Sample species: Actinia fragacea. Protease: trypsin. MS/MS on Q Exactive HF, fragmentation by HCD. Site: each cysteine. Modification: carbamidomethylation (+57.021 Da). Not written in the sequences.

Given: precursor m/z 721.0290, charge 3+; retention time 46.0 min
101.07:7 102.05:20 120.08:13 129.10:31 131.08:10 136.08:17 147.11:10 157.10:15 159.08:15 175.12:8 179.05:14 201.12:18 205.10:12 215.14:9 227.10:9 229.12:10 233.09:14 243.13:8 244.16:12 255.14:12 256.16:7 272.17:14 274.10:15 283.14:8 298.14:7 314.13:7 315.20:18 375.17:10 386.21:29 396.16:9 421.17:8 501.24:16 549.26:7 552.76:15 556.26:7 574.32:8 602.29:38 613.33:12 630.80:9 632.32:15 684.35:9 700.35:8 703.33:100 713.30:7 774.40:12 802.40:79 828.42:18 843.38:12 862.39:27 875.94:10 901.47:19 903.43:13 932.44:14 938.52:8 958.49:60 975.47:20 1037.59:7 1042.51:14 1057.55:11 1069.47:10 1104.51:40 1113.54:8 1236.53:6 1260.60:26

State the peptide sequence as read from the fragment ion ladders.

The 3+ precursor at m/z 721.0290 corresponds to a neutral mass of 2160.065 Da.

Beginning at water plus a proton (19.018), read the y ions from the C-terminus:
y1 175.12: +156.10 = R
y2 272.17: +97.05 = P
y3 386.21: +114.04 = N
y4 501.24: +115.03 = D
y5 602.29: +101.05 = T
y6 703.33: +101.04 = T
y7 802.40: +99.07 = V
y8 901.47: +99.07 = V
y9 958.49: +57.02 = G
y10 1057.55: +99.06 = V
Remainder from the last y ion to MH+: 1103.52 = residues left unassigned

Beginning at a proton (1.007), read the b ions from the N-terminus:
b2 159.08: +158.07 = a gap that could be A + S, or G + T
b3 274.10: +115.02 = D
b4 421.17: +147.07 = F
b5 549.26: +128.09 = K
b? 862.39: +313.13 = residues left unassigned
b? 975.47: +113.08 = L/I
b? 1104.51: +129.04 = E
b? 1260.60: +156.09 = a gap that could be R, or G + V

What the steps support is <gap 158.07>DFK<gap 313.13>LEVGVVTTDNPR; they leave the rest open. L is written for L/I.

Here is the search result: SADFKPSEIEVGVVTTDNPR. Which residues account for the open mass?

Gap 158.07 -> SA (158.069)
Gap 313.13 -> PSE (313.127)
Peptide mass: 2160.070 Da (calculated).

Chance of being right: 0.99
Fragment ions: y_1 +R = 175.12 | y_2 +P = 272.17 | y_3 +N = 386.21 | y_4 +D = 501.24 | y_5 +T = 602.29 | y_6 +T = 703.33 | y_7 +V = 802.40 | y_8 +V = 901.47 | y_9 +G = 958.49 | y_10 +V = 1057.55 | b_2 +SA = 159.08 | b_3 +D = 274.10 | b_4 +F = 421.17 | b_5 +K = 549.26 | b_8 +PSE = 862.39 | b_9 +I = 975.47 | b_10 +E = 1104.51 | b_10^2+ = 552.76 | b_12 +VG = 1260.60 | b_12^2+ = 630.80 | y_2-17 = 255.14 | a_2 = 131.08 | int(VG-28) = 129.10 | int(VG) = 157.10 | int(VT) = 201.12 | int(EI-28) = 215.14 | int(EV) = 229.12 | int(EI) = 243.13 | int(VGV) = 256.16 | int(PSE) = 314.13 | int(PSEIE) = 556.26 | imm(E) = 102.05 | imm(F) = 120.08